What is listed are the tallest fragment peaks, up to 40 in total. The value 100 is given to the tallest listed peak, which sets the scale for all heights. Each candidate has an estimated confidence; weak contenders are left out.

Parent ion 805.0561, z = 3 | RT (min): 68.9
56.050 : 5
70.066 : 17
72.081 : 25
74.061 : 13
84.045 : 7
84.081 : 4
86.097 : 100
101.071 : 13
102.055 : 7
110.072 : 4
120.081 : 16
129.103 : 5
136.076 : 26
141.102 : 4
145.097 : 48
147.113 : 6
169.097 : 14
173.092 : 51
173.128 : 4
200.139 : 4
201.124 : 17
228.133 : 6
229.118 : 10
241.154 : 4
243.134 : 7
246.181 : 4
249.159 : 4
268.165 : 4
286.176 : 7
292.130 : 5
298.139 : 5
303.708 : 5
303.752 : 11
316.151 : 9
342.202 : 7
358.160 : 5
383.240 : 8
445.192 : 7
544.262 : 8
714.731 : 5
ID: TALSDIEVIYQDDEGAFYHVK (90%)
PTMs: none
Precursor mass error: -0.8 ppm
Intensity explained: 83%
Bond coverage: 5 of 20
Protein match: Valine--tRNA ligase (valS, A0A3F3GZL7)
Position in protein: 190-210
Stretches of unproven order: T1-A2, S4-Y18
Marked peaks: 72.08 [immonium V]; 74.06 [y1²⁺]; 84.05 [immonium E-H2O]; 84.08 [immonium K-NH3]; 86.10 [immonium L/I]; 101.07 [immonium Q]; 102.06 [immonium E]; 110.07 [immonium H]; 120.08 [immonium F]; 129.10 [y1-H2O]; 136.08 [immonium Y]; 145.10 [a2]; 147.11 [y1]; 173.09 [b2]; 173.13 [internal LS-CO]; 201.12 [internal LS]; 229.12 [internal DI]; 243.13 [internal IE]; 246.18 [y2]; 268.17 [b3-H2O]; 286.18 [b3]; 292.13 [internal YQ]; 298.14 [internal LSD-H2O]; 316.15 [internal LSD]; 342.20 [internal IEV]; 358.16 [internal DIE]; 383.24 [y3]; 445.19 [internal SDIE]

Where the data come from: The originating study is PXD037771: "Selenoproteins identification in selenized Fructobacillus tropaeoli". Source organism: Fructobacillus tropaeoli. Cell-free extract separated by SEC (Superdex 200) with ICP-MS detection of Se; main peak collected, reduced (DTT), alkylated (iodoacetamide), trypsin digested on filter; nanoLC C18 90 min gradient, Q Exactive HF MS/MS. The sample: strain: CRL 2034; material: cell-free extract; medium: MRSf; time: 24 h growth; extract: size-exclusion chromatography selenium peak fraction, trypsin digest. Peptides were generated by digestion with trypsin. Instrument: Q Exactive HF; fragmentation: HCD.